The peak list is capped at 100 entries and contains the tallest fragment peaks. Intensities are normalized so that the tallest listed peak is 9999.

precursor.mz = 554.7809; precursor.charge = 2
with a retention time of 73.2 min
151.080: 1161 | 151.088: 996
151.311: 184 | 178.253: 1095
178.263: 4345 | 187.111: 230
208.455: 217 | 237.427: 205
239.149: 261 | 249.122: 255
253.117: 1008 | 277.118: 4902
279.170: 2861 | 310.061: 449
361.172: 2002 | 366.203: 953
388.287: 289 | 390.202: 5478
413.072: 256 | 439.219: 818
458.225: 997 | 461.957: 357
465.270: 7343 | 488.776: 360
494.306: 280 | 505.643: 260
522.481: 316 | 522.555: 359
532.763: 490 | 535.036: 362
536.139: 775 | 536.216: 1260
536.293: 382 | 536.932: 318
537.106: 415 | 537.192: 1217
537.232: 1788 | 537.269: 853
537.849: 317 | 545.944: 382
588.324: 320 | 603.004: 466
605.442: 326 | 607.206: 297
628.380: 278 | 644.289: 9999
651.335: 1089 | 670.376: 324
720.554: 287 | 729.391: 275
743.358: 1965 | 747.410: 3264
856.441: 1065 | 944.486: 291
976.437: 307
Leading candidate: SEIQGEVLSF
Posterior probability: 0.90
Also possible: none
Mods: none; Elemental formula: C49H77N11O18; Precursor mass error: +2.2 ppm; Explained intensity: 36%; Cleavages seen: 4 of 9; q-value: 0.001; Protein match: BAG family molecular chaperone regulator 5 (BAG5, Q9UL15); Organism: Homo sapiens
Ion assignments:
- 644.289: b6
- 465.270: y4
- 743.358: b7
- 651.335: y6
- 856.441: b8
- 253.117: y2
- 458.225: b4
- 366.203: y3

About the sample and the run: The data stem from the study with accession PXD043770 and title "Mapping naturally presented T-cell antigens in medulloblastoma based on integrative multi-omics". Taxonomy: Homo sapiens. Conditions of this sample: material: brain tumor tissue; clinical group: medulloblastoma; extract: HLA class I immunoprecipitation (W6/32). Sample preparation did not include digestion with a protease. Fragment spectra were generated by CID and measured on Orbitrap Fusion Lumos.